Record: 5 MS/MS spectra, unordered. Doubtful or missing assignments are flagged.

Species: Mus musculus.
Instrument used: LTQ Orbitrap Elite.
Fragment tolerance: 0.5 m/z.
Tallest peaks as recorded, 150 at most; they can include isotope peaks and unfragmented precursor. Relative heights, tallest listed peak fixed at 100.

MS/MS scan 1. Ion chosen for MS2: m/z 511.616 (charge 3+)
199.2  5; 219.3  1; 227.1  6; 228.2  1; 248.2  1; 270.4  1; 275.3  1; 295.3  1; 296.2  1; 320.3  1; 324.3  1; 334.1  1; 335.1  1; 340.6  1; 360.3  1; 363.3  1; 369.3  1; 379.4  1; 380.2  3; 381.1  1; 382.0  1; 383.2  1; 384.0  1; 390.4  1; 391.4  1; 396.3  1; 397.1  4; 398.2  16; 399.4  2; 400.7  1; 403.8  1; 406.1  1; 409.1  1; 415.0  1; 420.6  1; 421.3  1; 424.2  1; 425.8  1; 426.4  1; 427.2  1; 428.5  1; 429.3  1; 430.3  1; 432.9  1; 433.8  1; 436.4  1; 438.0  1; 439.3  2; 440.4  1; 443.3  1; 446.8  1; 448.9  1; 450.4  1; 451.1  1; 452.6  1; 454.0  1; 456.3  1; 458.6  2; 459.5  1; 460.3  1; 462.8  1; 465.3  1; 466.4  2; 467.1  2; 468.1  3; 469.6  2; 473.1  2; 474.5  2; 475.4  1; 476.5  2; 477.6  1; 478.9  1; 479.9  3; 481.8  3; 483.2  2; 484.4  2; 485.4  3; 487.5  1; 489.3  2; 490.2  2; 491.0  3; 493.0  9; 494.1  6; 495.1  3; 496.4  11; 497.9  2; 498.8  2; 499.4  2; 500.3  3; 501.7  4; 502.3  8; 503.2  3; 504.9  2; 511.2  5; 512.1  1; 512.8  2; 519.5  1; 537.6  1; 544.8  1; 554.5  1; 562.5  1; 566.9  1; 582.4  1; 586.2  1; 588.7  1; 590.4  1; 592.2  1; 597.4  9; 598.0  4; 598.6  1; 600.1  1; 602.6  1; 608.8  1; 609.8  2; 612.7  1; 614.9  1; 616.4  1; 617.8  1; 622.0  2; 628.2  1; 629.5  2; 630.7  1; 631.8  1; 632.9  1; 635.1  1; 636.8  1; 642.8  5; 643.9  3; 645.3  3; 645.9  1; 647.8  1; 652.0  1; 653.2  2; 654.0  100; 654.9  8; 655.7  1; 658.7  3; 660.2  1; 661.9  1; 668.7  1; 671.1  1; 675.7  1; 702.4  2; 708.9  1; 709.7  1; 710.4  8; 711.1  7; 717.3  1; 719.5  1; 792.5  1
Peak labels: 199.2 a2, 227.1 b2, 496.4 b4, 597.4 y9(2+), 654.0 y10(2+), 710.4 y11(2+)
Top candidate: IILRLS[Phospho]PTWPTR
Reliability: uncertain
Alternatives: IILRLSPT[Phospho]WPTR [uncertain]; IILRLSPTWPT[Phospho]R [outside chance]
The site of the modification is ambiguous.
Organism: Mus musculus

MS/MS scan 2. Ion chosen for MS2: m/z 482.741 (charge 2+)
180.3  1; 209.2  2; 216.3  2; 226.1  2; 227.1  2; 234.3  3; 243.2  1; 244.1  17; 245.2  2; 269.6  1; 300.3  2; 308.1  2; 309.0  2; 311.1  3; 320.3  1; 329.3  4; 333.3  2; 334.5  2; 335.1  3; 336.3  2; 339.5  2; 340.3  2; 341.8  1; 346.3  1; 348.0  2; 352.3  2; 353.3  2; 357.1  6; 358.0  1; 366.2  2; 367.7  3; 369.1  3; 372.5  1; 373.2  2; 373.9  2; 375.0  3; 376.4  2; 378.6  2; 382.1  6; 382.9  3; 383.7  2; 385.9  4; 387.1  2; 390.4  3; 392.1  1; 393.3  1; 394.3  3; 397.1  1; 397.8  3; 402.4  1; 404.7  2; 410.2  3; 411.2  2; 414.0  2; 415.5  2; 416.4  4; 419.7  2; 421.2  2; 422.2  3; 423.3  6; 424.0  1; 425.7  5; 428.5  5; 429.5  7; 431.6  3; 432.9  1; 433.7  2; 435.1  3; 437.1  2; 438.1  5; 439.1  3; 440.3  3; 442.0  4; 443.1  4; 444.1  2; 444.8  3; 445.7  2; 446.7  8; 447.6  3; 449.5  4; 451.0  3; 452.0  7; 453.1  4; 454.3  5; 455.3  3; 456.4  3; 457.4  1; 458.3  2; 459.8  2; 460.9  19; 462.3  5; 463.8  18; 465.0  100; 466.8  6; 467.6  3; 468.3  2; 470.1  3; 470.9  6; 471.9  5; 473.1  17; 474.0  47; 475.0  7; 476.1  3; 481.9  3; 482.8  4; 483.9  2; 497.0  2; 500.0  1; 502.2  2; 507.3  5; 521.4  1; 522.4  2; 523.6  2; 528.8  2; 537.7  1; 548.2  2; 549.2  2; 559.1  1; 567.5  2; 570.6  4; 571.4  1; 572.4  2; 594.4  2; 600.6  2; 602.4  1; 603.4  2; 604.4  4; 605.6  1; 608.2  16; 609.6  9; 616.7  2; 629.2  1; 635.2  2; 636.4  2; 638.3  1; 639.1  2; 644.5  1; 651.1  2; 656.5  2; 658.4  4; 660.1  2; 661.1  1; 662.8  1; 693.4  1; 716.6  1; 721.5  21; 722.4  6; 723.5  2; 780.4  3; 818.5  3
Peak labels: 244.1 y2, 340.3 y3-17, 382.1 a3, 410.2 b3, 454.3 y4, 474.0 precursor-18(2+), 608.2 b5
Top candidate: ELS[Phospho]TPIPK
Reliability: favoured
Alternatives: ELST[Phospho]PIPK [outside chance]; DQITC[Carbamidomethyl]ISK [outside chance]

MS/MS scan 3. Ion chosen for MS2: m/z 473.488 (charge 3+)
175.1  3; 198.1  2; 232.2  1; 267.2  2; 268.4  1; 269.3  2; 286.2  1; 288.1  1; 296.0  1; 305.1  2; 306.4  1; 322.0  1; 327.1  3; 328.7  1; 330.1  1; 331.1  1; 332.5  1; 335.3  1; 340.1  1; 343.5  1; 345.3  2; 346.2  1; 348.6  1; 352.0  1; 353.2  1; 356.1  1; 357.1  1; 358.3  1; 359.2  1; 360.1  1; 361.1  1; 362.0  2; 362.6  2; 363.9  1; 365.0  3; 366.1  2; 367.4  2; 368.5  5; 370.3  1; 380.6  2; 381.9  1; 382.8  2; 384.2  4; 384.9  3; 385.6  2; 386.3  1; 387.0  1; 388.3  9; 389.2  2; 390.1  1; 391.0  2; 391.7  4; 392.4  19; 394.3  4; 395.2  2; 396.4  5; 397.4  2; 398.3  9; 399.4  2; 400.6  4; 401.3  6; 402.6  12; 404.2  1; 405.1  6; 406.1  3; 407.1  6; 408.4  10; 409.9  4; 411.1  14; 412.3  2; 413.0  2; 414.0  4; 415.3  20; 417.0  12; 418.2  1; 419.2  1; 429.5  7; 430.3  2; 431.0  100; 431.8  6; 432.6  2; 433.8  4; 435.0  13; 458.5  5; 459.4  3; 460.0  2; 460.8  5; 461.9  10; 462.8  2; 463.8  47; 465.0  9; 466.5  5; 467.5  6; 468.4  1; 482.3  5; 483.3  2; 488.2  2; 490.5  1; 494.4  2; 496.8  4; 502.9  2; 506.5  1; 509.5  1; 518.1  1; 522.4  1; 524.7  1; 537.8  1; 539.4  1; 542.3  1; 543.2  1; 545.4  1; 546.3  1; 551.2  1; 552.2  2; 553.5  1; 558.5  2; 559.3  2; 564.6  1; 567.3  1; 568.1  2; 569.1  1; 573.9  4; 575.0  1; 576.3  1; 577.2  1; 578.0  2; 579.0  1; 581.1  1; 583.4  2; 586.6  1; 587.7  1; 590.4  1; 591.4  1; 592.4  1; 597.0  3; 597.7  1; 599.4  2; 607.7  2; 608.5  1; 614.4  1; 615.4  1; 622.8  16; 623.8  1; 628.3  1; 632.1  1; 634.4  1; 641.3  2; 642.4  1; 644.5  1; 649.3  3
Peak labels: nothing assigned
Top candidate: not identified

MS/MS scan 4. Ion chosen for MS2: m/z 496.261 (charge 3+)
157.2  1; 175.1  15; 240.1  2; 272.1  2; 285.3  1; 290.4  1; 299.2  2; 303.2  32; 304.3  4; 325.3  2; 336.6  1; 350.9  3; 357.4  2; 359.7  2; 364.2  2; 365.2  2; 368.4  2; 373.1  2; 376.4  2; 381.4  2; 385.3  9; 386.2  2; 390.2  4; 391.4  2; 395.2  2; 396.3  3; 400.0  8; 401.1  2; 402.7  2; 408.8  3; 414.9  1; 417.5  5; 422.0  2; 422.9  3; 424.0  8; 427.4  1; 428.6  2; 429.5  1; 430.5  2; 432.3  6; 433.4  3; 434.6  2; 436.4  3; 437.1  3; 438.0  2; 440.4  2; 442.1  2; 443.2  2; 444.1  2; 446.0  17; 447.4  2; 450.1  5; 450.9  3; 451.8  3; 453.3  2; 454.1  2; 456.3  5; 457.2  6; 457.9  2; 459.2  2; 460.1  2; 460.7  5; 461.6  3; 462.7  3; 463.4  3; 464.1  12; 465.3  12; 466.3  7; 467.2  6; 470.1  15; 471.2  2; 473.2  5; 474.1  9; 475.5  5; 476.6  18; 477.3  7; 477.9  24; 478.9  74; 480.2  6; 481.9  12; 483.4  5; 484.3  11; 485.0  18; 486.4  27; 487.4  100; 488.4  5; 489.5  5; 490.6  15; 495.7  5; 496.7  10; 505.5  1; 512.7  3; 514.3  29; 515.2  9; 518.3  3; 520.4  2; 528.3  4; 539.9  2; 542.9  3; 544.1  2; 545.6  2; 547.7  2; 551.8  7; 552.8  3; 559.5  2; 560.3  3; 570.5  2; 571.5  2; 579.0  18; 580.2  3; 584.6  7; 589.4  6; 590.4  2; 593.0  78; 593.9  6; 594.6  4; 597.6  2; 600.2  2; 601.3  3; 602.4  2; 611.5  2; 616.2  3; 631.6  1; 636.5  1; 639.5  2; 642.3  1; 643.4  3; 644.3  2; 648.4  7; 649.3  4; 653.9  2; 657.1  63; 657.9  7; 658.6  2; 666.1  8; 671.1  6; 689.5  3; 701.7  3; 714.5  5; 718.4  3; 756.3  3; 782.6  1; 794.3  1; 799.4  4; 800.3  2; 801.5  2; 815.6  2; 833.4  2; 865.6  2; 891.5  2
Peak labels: 175.1 y1, 303.2 y2, 400.0 y6(2+), 446.0 b8(2+), 487.4 b9-98(2+), 490.6 precursor-18(3+), 593.0 b10(2+), 657.1 b11(2+), 799.4 y6, 800.3 y6 isotope
Top candidate: VSYQPITTT[Phospho]LKR
Reliability: outside chance
Alternatives: VSYQPIT[Phospho]TTLKR [outside chance]; VSYQPITT[Phospho]TLKR [outside chance]
The site of the modification is ambiguous.

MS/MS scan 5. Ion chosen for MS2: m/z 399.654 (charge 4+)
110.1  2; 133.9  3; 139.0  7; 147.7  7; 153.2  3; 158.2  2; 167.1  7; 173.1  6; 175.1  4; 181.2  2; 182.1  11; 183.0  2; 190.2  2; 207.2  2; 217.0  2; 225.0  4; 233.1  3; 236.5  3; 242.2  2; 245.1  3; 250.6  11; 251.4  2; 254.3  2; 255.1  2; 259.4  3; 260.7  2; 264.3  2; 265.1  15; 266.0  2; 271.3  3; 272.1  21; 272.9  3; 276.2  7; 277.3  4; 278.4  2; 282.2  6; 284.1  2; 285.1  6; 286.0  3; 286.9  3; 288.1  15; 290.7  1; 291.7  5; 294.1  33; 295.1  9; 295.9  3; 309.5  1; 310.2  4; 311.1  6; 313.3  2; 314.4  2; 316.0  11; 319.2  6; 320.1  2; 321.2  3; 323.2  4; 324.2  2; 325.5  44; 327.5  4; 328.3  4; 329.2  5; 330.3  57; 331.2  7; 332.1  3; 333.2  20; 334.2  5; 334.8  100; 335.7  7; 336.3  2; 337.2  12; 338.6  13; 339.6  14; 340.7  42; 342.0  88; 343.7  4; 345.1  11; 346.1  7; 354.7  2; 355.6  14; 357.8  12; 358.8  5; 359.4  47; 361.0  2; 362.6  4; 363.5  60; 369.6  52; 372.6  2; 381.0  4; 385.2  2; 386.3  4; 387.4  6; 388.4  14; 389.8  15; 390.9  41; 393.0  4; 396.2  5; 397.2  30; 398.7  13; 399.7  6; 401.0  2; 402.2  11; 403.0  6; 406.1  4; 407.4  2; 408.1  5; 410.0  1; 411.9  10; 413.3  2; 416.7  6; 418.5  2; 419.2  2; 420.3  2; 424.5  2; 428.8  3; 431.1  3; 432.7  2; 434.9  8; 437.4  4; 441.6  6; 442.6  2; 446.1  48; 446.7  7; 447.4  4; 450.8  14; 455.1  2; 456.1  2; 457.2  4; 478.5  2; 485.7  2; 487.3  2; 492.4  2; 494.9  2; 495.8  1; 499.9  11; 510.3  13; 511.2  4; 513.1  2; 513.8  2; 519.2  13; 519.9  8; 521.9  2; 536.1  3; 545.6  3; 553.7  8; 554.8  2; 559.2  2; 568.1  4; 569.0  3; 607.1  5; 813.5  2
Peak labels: 110.1 imm H, 175.1 y1, 182.1 b3-98(2+) or y3(2+), 250.6 b4-98(2+), 294.1 b2, 338.6 y6-98(2+), 363.5 y3, 411.9 b6(2+), 446.1 b7-98(2+), 450.8 y8-98(2+), 499.9 y8(2+), 510.3 y4, 511.2 y4 isotope
Top candidate: RHS[Phospho]HSHS[Phospho]PM[Oxidation]STR
Reliability: favoured
Alternatives: RHSHS[Phospho]HS[Phospho]PM[Oxidation]STR [outside chance]
The site of the modification is ambiguous.
Organism: Mus musculus